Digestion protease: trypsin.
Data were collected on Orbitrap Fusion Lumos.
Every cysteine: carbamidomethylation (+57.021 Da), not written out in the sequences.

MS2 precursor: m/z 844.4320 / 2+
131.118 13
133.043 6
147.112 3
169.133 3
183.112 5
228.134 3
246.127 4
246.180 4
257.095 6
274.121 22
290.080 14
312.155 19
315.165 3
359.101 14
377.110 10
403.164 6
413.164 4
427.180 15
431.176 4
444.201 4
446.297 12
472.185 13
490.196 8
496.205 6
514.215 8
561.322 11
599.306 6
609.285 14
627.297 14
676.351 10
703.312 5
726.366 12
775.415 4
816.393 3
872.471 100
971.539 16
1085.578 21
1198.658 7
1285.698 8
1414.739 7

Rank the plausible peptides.
ICESLNVPVDDSLVK
How sure: 0.99

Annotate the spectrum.
133.04	imm(C(cam))
147.11	y1
228.13	LN internal
246.13	a2
246.18	y2
274.12	b2
290.08	CE internal
312.16	PVD internal
315.17	SLN internal
359.10	CES-H2O internal
377.11	CES internal
403.16	b3
427.18	PVDD internal
431.18	DDSL internal
446.30	y4
472.19	b4-H2O
490.20	b4
514.22	PVDDS internal
561.32	y5
627.30	PVDDSL internal
676.35	y6
775.42	y7
816.39	b7
872.47	y8
971.54	y9
1085.58	y10
1198.66	y11
1285.70	y12
1414.74	y13

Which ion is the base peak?
m/z 872.471 is labelled y8, which refers to the last 8 residues (PVDDSLVK), charge 1+.